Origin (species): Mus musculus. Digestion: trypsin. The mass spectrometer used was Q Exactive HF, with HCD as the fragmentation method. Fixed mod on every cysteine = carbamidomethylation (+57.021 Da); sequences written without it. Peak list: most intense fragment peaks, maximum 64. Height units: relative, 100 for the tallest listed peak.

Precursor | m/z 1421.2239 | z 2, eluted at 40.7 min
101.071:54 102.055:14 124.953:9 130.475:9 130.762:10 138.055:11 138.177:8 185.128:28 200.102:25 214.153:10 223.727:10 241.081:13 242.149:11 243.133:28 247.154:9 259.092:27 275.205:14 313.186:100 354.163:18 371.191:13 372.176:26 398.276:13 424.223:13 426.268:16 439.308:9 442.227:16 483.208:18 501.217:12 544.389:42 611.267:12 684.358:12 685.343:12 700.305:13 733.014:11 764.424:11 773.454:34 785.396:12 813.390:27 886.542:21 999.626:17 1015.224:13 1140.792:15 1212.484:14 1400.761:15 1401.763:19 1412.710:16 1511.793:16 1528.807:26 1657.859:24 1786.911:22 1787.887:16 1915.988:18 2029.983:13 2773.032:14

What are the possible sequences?
IAQLEEELEEEQGNTELINDRLKK
Confidence: 0.99
Lower-ranked matches: nothing close

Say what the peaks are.
101.071 imm Q | 102.055 imm E | 185.128 b2+ | 200.102 internal AQ | 214.153 internal QL-CO | 241.081 internal EE-H2O | 242.149 internal QL | 243.133 internal LE | 259.092 internal EE | 275.205 y2+ | 313.186 b3+ | 354.163 internal LEE-H2O | 371.191 internal QLE | 372.176 internal LEE | 398.276 a4+ | 426.268 b4+ | 442.227 internal AQLE | 501.217 internal LEEE | 544.389 y4+ | 684.358 b6+ | 773.454 y6+ | 785.396 a7+ | 813.390 b7+ | 886.542 y7+ | 999.626 y8+ | 1400.761 y12+ | 1401.763 y12+ isotope | 1412.710 precursor-NH3++ | 1511.793 y13-NH3+ | 1528.807 y13+ | 1657.859 y14+ | 1786.911 y15+ | 1915.988 y16+